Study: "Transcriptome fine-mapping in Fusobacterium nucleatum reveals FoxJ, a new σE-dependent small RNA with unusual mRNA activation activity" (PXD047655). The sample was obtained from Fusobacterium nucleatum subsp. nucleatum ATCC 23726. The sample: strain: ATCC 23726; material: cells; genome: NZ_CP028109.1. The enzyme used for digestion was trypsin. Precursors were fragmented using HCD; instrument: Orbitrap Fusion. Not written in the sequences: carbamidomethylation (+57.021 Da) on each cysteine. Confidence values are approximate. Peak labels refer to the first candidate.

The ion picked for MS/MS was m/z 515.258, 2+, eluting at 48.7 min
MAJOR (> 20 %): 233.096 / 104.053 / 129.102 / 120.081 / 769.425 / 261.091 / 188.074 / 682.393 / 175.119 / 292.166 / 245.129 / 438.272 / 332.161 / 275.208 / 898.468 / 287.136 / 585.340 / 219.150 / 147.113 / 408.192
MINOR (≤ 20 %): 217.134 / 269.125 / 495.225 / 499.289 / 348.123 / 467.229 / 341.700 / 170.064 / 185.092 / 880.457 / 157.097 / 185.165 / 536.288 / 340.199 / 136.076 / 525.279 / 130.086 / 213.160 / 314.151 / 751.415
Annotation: 147.113: y1 +K, 275.208: y2 +K, 438.272: y3 +Y, 585.340: y4 +F, 682.393: y5 +P, 341.700: y5^2+, 769.425: y6 +S, 898.468: y7 +E, 261.091: b2 +ME, 348.123: b3 +S, 129.102: y1-H2O, 130.086: y1-NH3, 751.415: y6-H2O, 880.457: y7-H2O, 233.096: a2, 157.097: int. SP-CO, 185.092: int. SP, 217.134: int. PF-CO, 245.129: int. PF, 292.166: int. YK, 314.151: int. SPF-H2O, 332.161: int. SPF, 408.192: int. PFY, 495.225: int. SPFY, 536.288: int. PFYK, 104.053: immonium M, 120.081: immonium F, 136.076: immonium Y
Interpretation: MESPFYKK
Est. probability: 0.99
Share of listed intensity explained: 78%
Protein: Uridylate kinase (pyrH, Q8R6G5)
Location: 1-8